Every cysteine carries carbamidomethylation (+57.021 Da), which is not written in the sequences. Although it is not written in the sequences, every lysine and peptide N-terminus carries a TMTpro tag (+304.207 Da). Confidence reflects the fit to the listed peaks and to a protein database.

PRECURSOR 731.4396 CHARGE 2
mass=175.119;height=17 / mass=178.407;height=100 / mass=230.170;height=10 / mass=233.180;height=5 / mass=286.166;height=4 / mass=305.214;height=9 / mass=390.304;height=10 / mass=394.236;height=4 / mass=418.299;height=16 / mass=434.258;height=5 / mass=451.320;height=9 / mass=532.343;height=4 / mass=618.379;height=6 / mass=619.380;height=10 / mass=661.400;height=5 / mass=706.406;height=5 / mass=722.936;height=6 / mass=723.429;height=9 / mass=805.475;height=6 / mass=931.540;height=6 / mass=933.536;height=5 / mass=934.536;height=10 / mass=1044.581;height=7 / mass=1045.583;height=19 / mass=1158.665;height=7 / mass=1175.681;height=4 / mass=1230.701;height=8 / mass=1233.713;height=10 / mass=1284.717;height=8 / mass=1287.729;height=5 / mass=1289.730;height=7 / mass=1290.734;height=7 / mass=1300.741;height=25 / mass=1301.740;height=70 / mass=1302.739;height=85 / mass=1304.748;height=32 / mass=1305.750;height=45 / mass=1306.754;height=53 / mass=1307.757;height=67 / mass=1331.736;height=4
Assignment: LNSSVQLAGLR (good, 90%)
PTMs: only the fixed ones | Calculated mass: 1460.8636 Da | Error: +0.7 ppm | Bonds covered: 7 of 10 | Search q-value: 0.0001 | Species: Homo sapiens | Precursor neutral mass: 1460.865 Da | Order not fixed by the main ion series: L7-L10
Fragment matches: 175.12 (y1); 418.30 (b1); 619.38 (b3); 390.30 (a1); 305.21 (whole tag); 1044.58 (y10); 805.48 (b5); 933.54 (b6); 706.41 (b4); 532.34 (b2)

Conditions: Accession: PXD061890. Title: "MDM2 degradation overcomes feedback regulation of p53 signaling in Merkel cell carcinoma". The sample was taken from Homo sapiens. Proteolysis: trypsin. Measured on Orbitrap Fusion Lumos (HCD).